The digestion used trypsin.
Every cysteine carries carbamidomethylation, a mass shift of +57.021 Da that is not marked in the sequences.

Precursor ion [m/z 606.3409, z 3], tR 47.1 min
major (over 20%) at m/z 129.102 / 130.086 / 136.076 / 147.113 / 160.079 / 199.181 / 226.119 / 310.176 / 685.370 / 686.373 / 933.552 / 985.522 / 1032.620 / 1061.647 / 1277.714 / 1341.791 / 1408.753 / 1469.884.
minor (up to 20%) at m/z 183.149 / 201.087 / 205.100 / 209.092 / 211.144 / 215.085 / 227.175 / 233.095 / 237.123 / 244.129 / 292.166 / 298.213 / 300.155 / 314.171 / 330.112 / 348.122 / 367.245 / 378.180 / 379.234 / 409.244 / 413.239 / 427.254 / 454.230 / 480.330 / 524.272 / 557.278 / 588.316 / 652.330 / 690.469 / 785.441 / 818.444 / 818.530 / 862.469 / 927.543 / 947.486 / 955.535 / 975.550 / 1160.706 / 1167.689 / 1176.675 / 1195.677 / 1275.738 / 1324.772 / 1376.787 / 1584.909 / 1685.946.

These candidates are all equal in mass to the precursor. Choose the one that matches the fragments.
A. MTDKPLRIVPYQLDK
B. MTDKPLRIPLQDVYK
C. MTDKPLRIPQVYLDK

The peptide is MTDKPLRIPLQDVYK (B).

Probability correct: 0.99
Ion assignments: y1-H2O at 129.10, y1-NH3 at 130.09, imm Y at 136.08, y1 at 147.11, a2 at 205.10, b2-H2O at 215.09, b2 at 233.10, y2-H2O at 292.17, y2 at 310.18, b3-H2O at 330.11, b3 at 348.12, int PLR at 367.25, y3 at 409.24, int PLQD at 454.23, int PLRI at 480.33, y4 at 524.27, y5 at 652.33, int PLRIPL at 690.47, y7 at 862.47, a8 at 927.54, b8 at 955.54, y8 at 975.55, y11-NH3 at 1324.77, y11 at 1341.79, b12 at 1408.75, y12 at 1469.88, y13 at 1584.91, y14 at 1685.95